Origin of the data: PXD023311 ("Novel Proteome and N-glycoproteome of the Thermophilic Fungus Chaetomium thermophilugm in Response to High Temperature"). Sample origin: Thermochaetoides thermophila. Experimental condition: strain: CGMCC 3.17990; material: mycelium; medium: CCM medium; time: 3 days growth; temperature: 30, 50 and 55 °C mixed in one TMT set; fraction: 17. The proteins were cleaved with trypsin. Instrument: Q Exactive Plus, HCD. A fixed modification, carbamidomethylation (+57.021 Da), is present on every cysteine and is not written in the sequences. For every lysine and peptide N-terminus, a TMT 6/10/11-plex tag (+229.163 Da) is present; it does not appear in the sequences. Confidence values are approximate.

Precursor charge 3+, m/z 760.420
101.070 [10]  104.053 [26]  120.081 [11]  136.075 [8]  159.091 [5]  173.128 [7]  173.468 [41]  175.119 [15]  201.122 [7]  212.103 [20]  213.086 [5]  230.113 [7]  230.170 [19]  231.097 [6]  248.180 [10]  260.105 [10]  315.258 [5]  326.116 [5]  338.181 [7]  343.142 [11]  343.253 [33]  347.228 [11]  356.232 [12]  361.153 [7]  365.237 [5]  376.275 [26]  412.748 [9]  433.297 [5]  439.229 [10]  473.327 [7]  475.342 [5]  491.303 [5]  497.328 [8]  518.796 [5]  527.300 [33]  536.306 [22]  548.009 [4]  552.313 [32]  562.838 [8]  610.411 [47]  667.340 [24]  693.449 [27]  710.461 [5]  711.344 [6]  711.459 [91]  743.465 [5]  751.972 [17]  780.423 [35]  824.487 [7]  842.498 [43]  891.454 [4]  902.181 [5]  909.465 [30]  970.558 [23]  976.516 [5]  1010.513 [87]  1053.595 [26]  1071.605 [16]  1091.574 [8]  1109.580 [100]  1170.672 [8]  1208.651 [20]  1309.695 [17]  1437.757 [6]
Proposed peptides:
1. LPGLTMQTVVTELDLTYR [0.99]
PTMs: only the fixed ones | Elemental formula: C99[13C]4H172N23[15N]O31S | Protein: Glucose-6-phosphate 1-dehydrogenase (CTHT_0057650, G0SCL4) | Location: 391-408 | Taxon: Chaetomium thermophilum | Precursor neutral mass: 2278.238 Da
Fragment matches: imm. Q (101.070) | imm. M (104.053) | imm. Y (136.075) | internal-TV-CO (173.128) | y1 (175.119) | internal-TV (201.122) | internal-QT-H2O (212.103) | internal-TE-H2O (213.086) | internal-QT (230.113) | intact tag (230.170) | internal-TE (231.097) | internal-MQ (260.105) | a1 (315.258) | y2 (338.181) | internal-TMQ-H2O (343.142) | b1 (343.253) | internal-TMQ (361.153) | y3 (439.229) | b3 (497.328) | y4 (552.313) | b4 (610.411) | y5 (667.340) | b5-H2O (693.449) | b5 (711.459) | y6 (780.423) | b6-H2O (824.487) | b6 (842.498) | y7-H2O (891.454) | y7 (909.465) | b7 (970.558) | y8 (1010.513) | b8-H2O (1053.595) | b8 (1071.605) | y9-H2O (1091.574) | y9 (1109.580) | b9 (1170.672) | y10 (1208.651) | y11 (1309.695) | y12 (1437.757)